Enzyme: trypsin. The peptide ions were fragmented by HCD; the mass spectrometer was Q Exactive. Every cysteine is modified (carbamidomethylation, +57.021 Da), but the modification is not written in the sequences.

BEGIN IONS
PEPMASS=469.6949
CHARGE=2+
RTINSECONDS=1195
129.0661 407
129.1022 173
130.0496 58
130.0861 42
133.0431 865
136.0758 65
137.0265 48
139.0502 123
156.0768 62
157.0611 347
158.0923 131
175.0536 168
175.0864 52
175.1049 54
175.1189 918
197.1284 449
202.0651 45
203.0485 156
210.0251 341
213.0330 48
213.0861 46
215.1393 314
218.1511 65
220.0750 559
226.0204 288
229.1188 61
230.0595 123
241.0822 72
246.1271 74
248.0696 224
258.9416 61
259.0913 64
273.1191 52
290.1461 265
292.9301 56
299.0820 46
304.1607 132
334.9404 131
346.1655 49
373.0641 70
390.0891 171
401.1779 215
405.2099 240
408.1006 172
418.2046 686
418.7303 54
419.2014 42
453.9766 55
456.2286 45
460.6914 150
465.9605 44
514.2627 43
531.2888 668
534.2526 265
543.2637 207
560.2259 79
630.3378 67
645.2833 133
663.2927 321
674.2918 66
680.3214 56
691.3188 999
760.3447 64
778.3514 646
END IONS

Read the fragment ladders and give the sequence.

The neutral mass of the precursor (m/z 469.6949, 2+) is 937.375 Da.

y fragments, read from the C-terminus, starting with one water and one proton (19.018):
y1 175.1189: +156.1011 = R
y2 290.1461: +115.0272 = D
y3 418.2046: +128.0585 = Q
y4 531.2888: +113.0842 = L/I
y5 691.3188: +160.0300 = C(+57.02)
y6 778.3514: +87.0326 = S
Gap between the last y ion and the whole peptide (MH+): 160.03 = C(+57.02)

b ladder from the N-terminus, baseline proton = 1.007:
b2 248.0696: +247.0623 = a gap consistent with C(+57.02) + S
b3 408.1006: +160.0310 = C(+57.02)

Match = CSCLQDR, mass (calc.) = 937.375 Da. Note that the steps do not separate L from I.

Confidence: high, 99%
Fragment assignments: y1 (175.1189), y2 (290.1461), y3 (418.2046), y4 (531.2888), y5 (691.3188), y5 2+ (346.1655), y6 (778.3514), b2 (248.0696), b3 (408.1006), y1-NH3 (158.0923), y2-NH3 (273.1191), y3-NH3 (401.1779), y4-NH3 (514.2627), y5-NH3 (674.2918), y6-H2O (760.3447), b2-H2O (230.0595), b3-H2O (390.0891), a1 (133.0431), a2 (220.0750), precursor-H2O 2+ (460.6914)